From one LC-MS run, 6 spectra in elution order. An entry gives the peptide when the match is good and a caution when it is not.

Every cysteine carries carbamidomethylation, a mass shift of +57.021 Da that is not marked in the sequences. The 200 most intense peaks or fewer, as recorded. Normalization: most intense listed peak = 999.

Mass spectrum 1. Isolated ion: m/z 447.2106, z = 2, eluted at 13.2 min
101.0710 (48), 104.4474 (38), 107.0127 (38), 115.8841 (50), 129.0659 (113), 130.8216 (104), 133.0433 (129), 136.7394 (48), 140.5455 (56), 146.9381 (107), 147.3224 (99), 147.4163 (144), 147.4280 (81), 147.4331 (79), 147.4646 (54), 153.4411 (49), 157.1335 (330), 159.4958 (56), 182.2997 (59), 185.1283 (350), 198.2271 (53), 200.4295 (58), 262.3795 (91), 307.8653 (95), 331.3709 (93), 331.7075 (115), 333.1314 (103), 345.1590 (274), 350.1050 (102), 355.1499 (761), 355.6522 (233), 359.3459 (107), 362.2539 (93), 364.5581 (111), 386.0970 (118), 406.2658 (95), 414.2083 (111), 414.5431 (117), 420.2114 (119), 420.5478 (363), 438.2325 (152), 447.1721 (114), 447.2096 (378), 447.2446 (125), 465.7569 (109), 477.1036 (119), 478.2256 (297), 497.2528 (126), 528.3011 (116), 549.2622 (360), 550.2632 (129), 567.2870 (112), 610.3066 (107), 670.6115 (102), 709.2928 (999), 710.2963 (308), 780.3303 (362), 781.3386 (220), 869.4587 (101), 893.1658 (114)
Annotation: 478.2256 [y4], 549.2622 [y5 +A], 709.2928 [y6 +C], 355.1499 [y6(2+)], 780.3303 [y7 +A], 185.1283 [b2 +LA], 345.1590 [b3 +C], 157.1335 [a2], 447.2096 [prec(2+)], 133.0433 [C(cam) immonium], 355.6522 [y6(2+) 13C], 550.2632 [y5 13C], 710.2963 [y6 13C], 781.3386 [y7 13C]
Leading candidate: LACADTSR (confidence 95%)
Calculated mass: 892.4073 Da

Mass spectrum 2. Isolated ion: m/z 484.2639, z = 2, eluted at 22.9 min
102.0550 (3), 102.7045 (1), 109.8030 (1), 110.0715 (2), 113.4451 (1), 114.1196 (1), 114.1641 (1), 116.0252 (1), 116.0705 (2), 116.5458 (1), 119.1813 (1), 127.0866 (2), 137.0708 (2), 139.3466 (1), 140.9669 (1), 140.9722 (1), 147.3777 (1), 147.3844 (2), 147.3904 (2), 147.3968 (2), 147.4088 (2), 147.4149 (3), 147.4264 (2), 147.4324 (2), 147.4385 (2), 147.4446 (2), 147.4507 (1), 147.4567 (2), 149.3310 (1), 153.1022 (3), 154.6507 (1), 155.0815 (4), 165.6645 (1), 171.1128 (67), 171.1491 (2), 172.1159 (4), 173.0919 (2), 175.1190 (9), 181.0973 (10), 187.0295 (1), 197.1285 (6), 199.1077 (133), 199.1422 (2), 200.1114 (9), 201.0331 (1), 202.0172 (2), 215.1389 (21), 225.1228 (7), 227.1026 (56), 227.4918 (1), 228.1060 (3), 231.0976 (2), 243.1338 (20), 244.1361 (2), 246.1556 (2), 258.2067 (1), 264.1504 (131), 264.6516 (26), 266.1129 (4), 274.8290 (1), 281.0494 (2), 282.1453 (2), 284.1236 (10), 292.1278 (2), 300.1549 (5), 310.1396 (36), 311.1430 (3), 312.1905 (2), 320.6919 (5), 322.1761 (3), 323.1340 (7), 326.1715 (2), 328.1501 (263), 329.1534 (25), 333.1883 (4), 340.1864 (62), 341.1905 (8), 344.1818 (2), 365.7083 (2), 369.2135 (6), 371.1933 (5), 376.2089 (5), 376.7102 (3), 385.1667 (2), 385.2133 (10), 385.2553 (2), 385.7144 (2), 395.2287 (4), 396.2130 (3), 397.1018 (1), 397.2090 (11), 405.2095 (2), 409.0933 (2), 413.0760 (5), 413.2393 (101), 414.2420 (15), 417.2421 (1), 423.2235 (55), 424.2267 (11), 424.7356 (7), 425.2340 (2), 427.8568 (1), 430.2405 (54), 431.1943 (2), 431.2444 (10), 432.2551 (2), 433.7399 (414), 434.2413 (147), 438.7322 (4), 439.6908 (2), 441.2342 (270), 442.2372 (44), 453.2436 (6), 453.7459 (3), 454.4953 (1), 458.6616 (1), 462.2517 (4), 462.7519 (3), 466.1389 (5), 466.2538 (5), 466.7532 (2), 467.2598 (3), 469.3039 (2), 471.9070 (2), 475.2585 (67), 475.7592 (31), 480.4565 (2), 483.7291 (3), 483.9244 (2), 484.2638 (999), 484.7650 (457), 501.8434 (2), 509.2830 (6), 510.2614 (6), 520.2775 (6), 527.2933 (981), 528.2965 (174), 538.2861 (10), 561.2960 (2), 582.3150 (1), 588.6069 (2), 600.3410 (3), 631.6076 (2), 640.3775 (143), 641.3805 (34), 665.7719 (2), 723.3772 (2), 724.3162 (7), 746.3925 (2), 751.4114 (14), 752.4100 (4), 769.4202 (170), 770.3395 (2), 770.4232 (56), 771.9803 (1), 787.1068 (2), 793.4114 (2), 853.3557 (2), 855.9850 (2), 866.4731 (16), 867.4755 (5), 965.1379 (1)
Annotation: 175.1190 [y1 +R], 246.1556 [y2 +A], 333.1883 [y3 +S], 430.2405 [y4 +P], 527.2933 [y5 +P], 264.1504 [y5(2+)], 640.3775 [y6 +L], 320.6919 [y6(2+)], 769.4202 [y7 +E], 385.2133 [y7(2+)], 866.4731 [y8 +P], 433.7399 [y8(2+)], 199.1077 [b2 +TP], 328.1501 [b3 +E], 441.2342 [b4 +L], 538.2861 [b5 +P], 793.4114 [b8 +PSA], 509.2830 [y5-H2O], 510.2614 [y5-NH3], 751.4114 [y7-H2O], 376.2089 [y7-H2O(2+)], 424.7356 [y8-H2O(2+)], 181.0973 [b2-H2O], 310.1396 [b3-H2O], 423.2235 [b4-H2O], 520.2775 [b5-H2O], 171.1128 [a2], 300.1549 [a3], 413.2393 [a4], 475.2585 [prec-H2O(2+)], 484.2638 [prec(2+)], 215.1389 [internal EL-CO], 225.1228 [internal EL-H2O], 227.1026 [internal PE], 243.1338 [internal EL], 282.1453 [internal PPS], 322.1761 [internal PEL-H2O], 340.1864 [internal PEL], 395.2287 [internal LPPS], 102.0550 [E immonium], 172.1159 [a2 13C], 200.1114 [b2 13C], 228.1060 [internal PE 13C], 244.1361 [internal EL 13C], 264.6516 [y5(2+) 13C], 311.1430 [b3-H2O 13C], 329.1534 [b3 13C], 341.1905 [internal PEL 13C], 376.7102 [y7-H2O(2+) 13C], 385.7144 [y7(2+) 13C], 414.2420 [a4 13C], 424.2267 [b4-H2O 13C], 425.2340 [y8-H2O(2+) 13C], 431.2444 [y4 13C], 434.2413 [y8(2+) 13C], 442.2372 [b4 13C], 475.7592 [prec-H2O(2+) 13C], 484.7650 [prec(2+) 13C], 528.2965 [y5 13C], 641.3805 [y6 13C], 752.4100 [y7-H2O 13C], 770.4232 [y7 13C], 867.4755 [y8 13C]
Leading candidate: TPELPPSAR (confidence 99%)
Calculated mass: 966.5134 Da

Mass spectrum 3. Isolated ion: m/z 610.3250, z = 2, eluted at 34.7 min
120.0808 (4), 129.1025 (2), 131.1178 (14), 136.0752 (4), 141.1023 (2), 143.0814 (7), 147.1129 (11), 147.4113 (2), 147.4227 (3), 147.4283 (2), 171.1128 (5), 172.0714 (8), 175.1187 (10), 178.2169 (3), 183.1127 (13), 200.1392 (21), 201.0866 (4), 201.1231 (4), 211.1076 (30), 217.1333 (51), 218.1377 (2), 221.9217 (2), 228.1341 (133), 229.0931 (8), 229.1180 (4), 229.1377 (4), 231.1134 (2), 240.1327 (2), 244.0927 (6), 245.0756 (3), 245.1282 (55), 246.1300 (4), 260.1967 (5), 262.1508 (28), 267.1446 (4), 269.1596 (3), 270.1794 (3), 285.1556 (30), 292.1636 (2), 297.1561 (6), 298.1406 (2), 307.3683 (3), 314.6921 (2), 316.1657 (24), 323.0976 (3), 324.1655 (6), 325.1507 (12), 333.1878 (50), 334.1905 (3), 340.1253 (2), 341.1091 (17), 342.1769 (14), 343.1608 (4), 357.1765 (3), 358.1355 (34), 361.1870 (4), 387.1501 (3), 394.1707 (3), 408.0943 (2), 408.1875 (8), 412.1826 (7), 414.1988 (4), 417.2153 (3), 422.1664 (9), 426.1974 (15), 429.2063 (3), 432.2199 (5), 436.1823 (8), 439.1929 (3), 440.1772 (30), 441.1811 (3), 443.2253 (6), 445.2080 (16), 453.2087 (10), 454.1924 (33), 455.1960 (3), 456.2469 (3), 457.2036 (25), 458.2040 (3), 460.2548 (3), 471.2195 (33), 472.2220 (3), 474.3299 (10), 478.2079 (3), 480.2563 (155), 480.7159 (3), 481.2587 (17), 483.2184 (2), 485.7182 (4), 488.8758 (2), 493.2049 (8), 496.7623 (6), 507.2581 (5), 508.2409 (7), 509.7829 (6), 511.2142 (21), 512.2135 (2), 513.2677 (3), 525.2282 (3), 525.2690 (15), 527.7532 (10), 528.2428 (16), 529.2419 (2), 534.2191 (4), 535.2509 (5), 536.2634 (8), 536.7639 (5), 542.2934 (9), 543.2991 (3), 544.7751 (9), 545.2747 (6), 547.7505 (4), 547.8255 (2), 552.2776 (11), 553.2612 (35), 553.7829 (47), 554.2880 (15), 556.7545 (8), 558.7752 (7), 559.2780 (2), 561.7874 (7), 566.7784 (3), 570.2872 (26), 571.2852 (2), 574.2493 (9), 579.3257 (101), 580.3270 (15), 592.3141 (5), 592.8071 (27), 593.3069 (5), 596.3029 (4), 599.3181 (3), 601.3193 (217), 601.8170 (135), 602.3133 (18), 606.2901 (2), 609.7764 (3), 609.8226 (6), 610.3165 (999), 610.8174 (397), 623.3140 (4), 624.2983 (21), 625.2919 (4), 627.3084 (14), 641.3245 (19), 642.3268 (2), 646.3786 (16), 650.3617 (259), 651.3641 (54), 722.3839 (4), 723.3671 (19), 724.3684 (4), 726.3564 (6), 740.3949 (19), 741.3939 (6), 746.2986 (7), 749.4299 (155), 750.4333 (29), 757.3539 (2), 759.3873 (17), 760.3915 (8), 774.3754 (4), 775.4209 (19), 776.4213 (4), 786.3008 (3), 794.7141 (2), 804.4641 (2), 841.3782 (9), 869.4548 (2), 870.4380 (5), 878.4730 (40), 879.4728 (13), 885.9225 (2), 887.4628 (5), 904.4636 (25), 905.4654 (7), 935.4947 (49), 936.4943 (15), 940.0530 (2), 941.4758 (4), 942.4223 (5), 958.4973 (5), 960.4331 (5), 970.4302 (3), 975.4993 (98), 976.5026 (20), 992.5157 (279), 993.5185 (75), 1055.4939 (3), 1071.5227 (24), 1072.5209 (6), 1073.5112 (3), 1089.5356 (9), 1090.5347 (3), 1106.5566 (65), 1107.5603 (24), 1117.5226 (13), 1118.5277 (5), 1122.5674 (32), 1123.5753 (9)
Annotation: 175.1187 [y1 +R], 262.1508 [y2 +S], 333.1878 [y3 +A], 480.2563 [y4 +F], 579.3257 [y5 +V], 650.3617 [y6 +A], 749.4299 [y7 +V], 878.4730 [y8 +E], 935.4947 [y9 +G], 992.5157 [y10 +G], 496.7623 [y10(2+)], 1106.5566 [y11 +N], 553.7829 [y11(2+)], 228.1341 [b2 +IN], 285.1556 [b3 +G], 342.1769 [b4 +G], 471.2195 [b5 +E], 570.2872 [b6 +V], 641.3245 [b7 +A], 740.3949 [b8 +V], 887.4628 [b9 +F], 958.4973 [b10 +A], 1089.5356 [y11-NH3], 544.7751 [y11-H2O(2+)], 211.1076 [b2-NH3], 267.1446 [b3-H2O], 324.1655 [b4-H2O], 325.1507 [b4-NH3], 453.2087 [b5-H2O], 454.1924 [b5-NH3], 552.2776 [b6-H2O], 553.2612 [b6-NH3], 623.3140 [b7-H2O], 624.2983 [b7-NH3], 722.3839 [b8-H2O], 723.3671 [b8-NH3], 869.4548 [b9-H2O], 870.4380 [b9-NH3], 941.4758 [b10-NH3], 200.1392 [a2], 443.2253 [a5], 542.2934 [a6], 601.3193 [prec-H2O(2+)], 171.1128 [internal VA], 172.0714 [internal NG], 201.1231 [internal EV-CO], 229.0931 [internal NGG], 229.1180 [internal EV], 244.0927 [internal GGE], 270.1794 [internal VAV], 343.1608 [internal GGEV], 357.1765 [internal GEVA], 358.1355 [internal NGGE], 120.0808 [F immonium], 229.1377 [b2 13C], 334.1905 [y3 13C], 455.1960 [b5-NH3 13C], 472.2220 [b5 13C], 481.2587 [y4 13C], 543.2991 [a6 13C], 545.2747 [y11-H2O(2+) 13C], 554.2880 [y11(2+) 13C], 571.2852 [b6 13C], 580.3270 [y5 13C], 601.8170 [prec-H2O(2+) 13C], 602.3133 [prec-H2O(2+) 13C2], 642.3268 [b7 13C], 651.3641 [y6 13C], 724.3684 [b8-NH3 13C], 741.3939 [b8 13C], 750.4333 [y7 13C], 879.4728 [y8 13C], 936.4943 [y9 13C], 993.5185 [y10 13C], 1090.5347 [y11-NH3 13C], 1107.5603 [y11 13C]
Leading candidate: INGGEVAVFASR (confidence 99%)
Calculated mass: 1218.6357 Da

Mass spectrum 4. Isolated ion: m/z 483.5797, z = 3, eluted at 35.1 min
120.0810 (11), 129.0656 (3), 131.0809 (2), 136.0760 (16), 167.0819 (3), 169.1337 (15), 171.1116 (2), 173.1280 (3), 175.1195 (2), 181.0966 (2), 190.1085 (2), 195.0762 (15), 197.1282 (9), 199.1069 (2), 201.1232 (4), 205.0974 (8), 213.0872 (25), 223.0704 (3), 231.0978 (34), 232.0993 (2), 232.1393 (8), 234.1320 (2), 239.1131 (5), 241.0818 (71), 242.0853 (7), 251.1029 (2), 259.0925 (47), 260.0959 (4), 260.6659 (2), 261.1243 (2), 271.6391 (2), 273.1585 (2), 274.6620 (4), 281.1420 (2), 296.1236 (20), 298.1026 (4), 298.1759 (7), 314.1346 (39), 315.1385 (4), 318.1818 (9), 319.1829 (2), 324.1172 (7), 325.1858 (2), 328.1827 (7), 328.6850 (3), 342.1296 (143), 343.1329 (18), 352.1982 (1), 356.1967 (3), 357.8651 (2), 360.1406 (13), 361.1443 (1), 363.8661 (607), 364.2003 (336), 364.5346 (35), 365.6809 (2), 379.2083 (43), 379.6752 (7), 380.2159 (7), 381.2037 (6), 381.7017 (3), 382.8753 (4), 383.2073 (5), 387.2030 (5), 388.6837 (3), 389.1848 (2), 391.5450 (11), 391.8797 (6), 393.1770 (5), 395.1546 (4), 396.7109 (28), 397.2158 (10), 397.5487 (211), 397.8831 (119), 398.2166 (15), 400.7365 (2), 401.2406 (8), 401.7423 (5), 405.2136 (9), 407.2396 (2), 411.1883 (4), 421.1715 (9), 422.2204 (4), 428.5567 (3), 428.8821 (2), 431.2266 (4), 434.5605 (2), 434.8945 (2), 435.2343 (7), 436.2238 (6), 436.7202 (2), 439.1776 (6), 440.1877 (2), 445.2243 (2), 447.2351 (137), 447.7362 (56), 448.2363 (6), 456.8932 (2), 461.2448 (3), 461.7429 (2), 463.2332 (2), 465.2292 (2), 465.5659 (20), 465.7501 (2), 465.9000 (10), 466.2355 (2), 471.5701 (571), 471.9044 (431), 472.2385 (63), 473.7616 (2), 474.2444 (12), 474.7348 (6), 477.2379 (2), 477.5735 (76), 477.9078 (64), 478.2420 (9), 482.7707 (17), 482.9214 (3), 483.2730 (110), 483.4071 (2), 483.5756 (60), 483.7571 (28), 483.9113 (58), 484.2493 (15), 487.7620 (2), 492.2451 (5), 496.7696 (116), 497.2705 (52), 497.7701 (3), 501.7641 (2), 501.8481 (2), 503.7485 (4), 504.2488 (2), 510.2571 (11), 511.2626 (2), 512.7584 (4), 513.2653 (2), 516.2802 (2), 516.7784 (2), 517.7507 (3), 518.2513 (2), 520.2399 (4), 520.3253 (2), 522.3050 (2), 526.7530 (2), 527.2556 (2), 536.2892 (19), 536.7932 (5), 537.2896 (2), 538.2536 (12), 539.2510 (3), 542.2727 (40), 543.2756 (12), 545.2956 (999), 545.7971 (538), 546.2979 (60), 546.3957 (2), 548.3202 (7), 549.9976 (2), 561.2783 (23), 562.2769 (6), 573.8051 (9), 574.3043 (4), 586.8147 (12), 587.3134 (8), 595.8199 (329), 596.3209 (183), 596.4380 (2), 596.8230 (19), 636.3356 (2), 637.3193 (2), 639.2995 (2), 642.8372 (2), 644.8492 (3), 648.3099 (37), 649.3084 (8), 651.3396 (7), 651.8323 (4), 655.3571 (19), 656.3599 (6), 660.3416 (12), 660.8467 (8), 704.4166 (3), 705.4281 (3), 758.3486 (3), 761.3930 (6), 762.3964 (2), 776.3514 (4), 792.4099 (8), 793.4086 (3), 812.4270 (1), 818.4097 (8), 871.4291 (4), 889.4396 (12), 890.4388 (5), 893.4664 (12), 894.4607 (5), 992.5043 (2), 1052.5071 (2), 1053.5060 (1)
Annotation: 175.1195 [y1 +R], 232.1393 [y2 +G], 379.2083 [y3 +F], 190.1085 [y3(2+)], 542.2727 [y4 +Y], 271.6391 [y4(2+)], 655.3571 [y5 +L], 328.1827 [y5(2+)], 792.4099 [y6 +H], 396.7109 [y6(2+)], 893.4664 [y7 +T], 447.2351 [y7(2+)], 496.7696 [y8(2+) +V], 545.2956 [y9(2+) +P], 363.8661 [y9(3+)], 595.8199 [y10(2+) +T], 397.5487 [y10(3+)], 660.3416 [y11(2+) +E], 259.0925 [b2 +EE], 360.1406 [b3 +T], 487.7620 [y8-H2O(2+)], 536.2892 [y9-H2O(2+)], 586.8147 [y10-H2O(2+)], 651.3396 [y11-H2O(2+)], 651.8323 [y11-NH3(2+)], 241.0818 [b2-H2O], 342.1296 [b3-H2O], 439.1776 [b4-H2O], 538.2536 [b5-H2O], 639.2995 [b6-H2O], 776.3514 [b7-H2O], 388.6837 [b7-H2O(2+)], 889.4396 [b8-H2O], 445.2243 [b8-H2O(2+)], 1052.5071 [b9-H2O], 526.7530 [b9-H2O(2+)], 231.0978 [a2], 477.5735 [prec-H2O(3+)], 483.5756 [prec(3+)], 169.1337 [internal PV-CO], 171.1116 [internal TP-CO], 173.1280 [internal VT-CO], 181.0966 [internal TP-H2O], 197.1282 [internal PV], 199.1069 [internal TP], 201.1232 [internal VT], 205.0974 [internal FG], 239.1131 [internal TH], 298.1759 [internal TPV], 352.1982 [internal THL], 435.2343 [internal PVTH], 548.3202 [internal PVTHL], 561.2783 [internal HLYF], 120.0810 [F immonium], 136.0760 [Y immonium], 232.0993 [a2 13C], 242.0853 [b2-H2O 13C], 260.0959 [b2 13C], 328.6850 [y5(2+) 13C], 343.1329 [b3-H2O 13C], 361.1443 [b3 13C], 364.2003 [y9(3+) 13C], 364.5346 [y9(3+) 13C2], 389.1848 [b7-H2O(2+) 13C], 397.2158 [y6(2+) 13C], 397.8831 [y10(3+) 13C], 398.2166 [y10(3+) 13C2], 447.7362 [y7(2+) 13C], 448.2363 [y7(2+) 13C2], 477.9078 [prec-H2O(3+) 13C], 478.2420 [prec-H2O(3+) 13C2], 483.9113 [prec(3+) 13C], 484.2493 [prec(3+) 13C2], 497.2705 [y8(2+) 13C], 497.7701 [y8(2+) 13C2], 527.2556 [b9-H2O(2+) 13C], 536.7932 [y9-H2O(2+) 13C], 537.2896 [y9-H2O(2+) 13C2], 543.2756 [y4 13C], 545.7971 [y9(2+) 13C], 546.2979 [y9(2+) 13C2], 562.2769 [internal HLYF 13C], 587.3134 [y10-H2O(2+) 13C], 596.3209 [y10(2+) 13C], 596.8230 [y10(2+) 13C2], 656.3599 [y5 13C], 660.8467 [y11(2+) 13C], 793.4086 [y6 13C], 890.4388 [b8-H2O 13C], 1053.5060 [b9-H2O 13C]
Leading candidate: EETPVTHLYFGR (confidence 90%)
Calculated mass: 1447.7096 Da

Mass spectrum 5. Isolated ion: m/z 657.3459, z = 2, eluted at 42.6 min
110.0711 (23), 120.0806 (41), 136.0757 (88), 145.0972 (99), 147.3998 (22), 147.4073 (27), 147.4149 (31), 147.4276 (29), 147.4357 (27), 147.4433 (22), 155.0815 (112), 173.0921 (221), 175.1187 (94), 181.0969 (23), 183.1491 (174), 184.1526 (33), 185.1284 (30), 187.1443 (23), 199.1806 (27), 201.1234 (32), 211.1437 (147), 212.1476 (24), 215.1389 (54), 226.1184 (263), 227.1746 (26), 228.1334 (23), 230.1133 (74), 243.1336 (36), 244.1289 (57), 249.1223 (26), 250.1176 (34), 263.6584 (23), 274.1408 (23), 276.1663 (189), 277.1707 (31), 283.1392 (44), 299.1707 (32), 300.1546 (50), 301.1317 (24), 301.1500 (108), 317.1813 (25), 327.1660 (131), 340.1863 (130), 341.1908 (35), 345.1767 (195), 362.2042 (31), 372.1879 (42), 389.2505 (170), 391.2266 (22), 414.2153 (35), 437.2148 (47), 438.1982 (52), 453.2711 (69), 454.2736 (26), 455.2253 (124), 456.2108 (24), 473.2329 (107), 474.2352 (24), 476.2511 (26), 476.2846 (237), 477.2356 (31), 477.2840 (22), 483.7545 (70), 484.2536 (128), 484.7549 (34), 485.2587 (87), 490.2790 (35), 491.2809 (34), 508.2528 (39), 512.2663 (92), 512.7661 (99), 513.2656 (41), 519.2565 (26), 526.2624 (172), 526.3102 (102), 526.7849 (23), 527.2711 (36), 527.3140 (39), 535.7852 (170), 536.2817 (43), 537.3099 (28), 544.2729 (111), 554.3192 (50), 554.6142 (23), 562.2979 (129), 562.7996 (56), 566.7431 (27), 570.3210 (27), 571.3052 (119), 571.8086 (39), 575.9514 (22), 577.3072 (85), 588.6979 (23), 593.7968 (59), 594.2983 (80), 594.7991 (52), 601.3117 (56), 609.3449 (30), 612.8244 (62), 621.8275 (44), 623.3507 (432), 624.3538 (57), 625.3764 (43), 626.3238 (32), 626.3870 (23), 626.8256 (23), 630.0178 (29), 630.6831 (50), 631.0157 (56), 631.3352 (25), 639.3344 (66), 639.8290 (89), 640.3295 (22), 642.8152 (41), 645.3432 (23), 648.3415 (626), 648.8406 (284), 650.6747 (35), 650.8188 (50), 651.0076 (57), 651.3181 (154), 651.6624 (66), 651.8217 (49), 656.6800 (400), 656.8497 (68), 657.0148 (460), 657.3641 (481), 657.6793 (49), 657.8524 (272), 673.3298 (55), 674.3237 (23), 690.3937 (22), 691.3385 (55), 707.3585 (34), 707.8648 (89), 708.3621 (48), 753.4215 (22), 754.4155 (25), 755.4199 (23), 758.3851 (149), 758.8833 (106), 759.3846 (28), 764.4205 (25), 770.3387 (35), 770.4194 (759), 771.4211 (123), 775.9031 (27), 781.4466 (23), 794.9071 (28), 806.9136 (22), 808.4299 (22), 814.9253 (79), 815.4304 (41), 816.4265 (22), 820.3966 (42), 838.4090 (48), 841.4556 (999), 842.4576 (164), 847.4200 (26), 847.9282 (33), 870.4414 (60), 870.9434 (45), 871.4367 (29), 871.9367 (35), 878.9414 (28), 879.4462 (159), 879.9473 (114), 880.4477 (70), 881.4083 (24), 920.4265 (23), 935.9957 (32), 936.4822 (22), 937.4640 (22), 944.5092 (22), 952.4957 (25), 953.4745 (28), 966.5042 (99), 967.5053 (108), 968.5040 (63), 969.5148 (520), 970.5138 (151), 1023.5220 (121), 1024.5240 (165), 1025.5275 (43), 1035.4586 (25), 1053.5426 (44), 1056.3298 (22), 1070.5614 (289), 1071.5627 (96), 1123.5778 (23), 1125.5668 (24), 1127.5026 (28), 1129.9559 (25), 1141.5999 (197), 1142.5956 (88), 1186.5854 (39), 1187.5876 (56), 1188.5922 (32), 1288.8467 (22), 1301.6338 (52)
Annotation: 175.1187 [y1 +R], 276.1663 [y2 +T], 389.2505 [y3 +I], 476.2846 [y4 +S], 623.3507 [y5 +F], 770.4194 [y6 +F], 841.4556 [y7 +A], 969.5148 [y8 +Q], 1070.5614 [y9 +T], 535.7852 [y9(2+)], 1141.5999 [y10 +A], 571.3052 [y10(2+)], 621.8275 [y11(2+) +T], 173.0921 [b2 +AT], 244.1289 [b3 +A], 345.1767 [b4 +T], 473.2329 [b5 +Q], 544.2729 [b6 +A], 691.3385 [b7 +F], 838.4090 [b8 +F], 952.4957 [y8-NH3], 476.2511 [y8-H2O(2+)], 1053.5426 [y9-NH3], 526.7849 [y9-H2O(2+)], 562.2979 [y10-H2O(2+)], 612.8244 [y11-H2O(2+)], 155.0815 [b2-H2O], 226.1184 [b3-H2O], 327.1660 [b4-H2O], 455.2253 [b5-H2O], 456.2108 [b5-NH3], 526.2624 [b6-H2O], 673.3298 [b7-H2O], 820.3966 [b8-H2O], 145.0972 [a2], 317.1813 [a4], 648.3415 [prec-H2O(2+)], 187.1443 [internal IT-CO], 201.1234 [internal SI], 215.1389 [internal IT], 230.1133 [internal TQ], 274.1408 [internal TAT], 283.1392 [internal ATQ-H2O], 301.1500 [internal ATQ], 372.1879 [internal ATQA], 120.0806 [F immonium], 277.1707 [y2 13C], 474.2352 [b5 13C], 477.2840 [y4 13C], 536.2817 [y9(2+) 13C], 562.7996 [y10-H2O(2+) 13C], 571.8086 [y10(2+) 13C], 624.3538 [y5 13C], 648.8406 [prec-H2O(2+) 13C], 771.4211 [y6 13C], 842.4576 [y7 13C], 970.5138 [y8 13C], 1071.5627 [y9 13C], 1142.5956 [y10 13C]
Leading candidate: ATATQAFFSITR (confidence 99%)
Calculated mass: 1312.6776 Da

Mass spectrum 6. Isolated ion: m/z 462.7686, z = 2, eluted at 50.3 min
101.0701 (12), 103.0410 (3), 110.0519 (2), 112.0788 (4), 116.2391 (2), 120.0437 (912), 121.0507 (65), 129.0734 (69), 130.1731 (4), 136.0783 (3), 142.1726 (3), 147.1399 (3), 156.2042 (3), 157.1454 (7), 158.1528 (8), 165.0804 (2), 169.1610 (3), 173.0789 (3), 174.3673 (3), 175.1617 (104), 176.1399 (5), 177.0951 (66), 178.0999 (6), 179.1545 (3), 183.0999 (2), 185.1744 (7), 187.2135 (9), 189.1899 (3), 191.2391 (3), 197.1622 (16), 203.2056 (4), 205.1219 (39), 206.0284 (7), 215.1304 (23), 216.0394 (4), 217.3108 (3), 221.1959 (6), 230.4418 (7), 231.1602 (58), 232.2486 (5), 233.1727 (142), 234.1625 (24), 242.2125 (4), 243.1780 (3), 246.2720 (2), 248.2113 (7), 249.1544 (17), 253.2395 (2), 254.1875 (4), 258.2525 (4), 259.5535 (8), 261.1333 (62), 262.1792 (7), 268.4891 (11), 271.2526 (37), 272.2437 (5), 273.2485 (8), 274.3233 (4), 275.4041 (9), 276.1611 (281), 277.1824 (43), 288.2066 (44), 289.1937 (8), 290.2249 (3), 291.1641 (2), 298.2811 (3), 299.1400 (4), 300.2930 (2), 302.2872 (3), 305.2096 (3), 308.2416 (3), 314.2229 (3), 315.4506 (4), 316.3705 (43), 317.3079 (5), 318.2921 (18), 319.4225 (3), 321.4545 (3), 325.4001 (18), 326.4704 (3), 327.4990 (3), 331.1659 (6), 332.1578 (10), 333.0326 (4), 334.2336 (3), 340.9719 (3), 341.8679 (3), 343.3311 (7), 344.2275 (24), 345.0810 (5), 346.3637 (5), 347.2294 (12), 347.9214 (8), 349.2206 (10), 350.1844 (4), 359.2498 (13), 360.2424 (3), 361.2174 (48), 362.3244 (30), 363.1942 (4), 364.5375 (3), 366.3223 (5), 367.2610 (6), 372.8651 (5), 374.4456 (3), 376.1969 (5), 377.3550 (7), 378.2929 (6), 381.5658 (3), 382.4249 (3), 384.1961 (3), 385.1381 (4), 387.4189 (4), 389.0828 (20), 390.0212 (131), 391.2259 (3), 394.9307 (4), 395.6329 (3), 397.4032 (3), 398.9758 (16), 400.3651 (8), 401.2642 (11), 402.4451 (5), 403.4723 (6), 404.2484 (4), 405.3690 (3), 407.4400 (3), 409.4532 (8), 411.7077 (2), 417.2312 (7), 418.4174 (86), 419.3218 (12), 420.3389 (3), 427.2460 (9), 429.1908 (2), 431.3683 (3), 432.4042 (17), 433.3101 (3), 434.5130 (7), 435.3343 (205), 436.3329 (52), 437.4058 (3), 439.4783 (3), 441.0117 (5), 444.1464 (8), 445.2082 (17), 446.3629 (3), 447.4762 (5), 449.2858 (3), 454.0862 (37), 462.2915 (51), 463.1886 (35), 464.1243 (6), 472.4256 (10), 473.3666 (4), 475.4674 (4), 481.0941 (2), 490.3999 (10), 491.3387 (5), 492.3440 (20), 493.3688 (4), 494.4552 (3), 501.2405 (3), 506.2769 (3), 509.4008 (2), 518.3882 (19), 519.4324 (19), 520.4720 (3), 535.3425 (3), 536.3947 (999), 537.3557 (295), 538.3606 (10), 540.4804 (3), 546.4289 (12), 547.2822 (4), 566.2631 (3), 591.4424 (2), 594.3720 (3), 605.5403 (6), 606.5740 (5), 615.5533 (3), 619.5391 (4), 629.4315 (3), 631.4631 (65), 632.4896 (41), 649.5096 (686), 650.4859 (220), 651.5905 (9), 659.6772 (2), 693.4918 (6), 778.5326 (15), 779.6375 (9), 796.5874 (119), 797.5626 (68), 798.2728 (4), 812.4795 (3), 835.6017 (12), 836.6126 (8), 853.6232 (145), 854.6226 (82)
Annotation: 288.2066 [y2 +LR], 427.2460 [y7(2+)], 101.0701 [a2]
Leading candidate: AGFLTFLR (confidence 60%)

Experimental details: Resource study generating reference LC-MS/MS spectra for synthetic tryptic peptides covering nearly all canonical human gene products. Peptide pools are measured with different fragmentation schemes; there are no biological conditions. The sample: run type: standard. Fragmentation method: HCD. Source: synthetic peptides.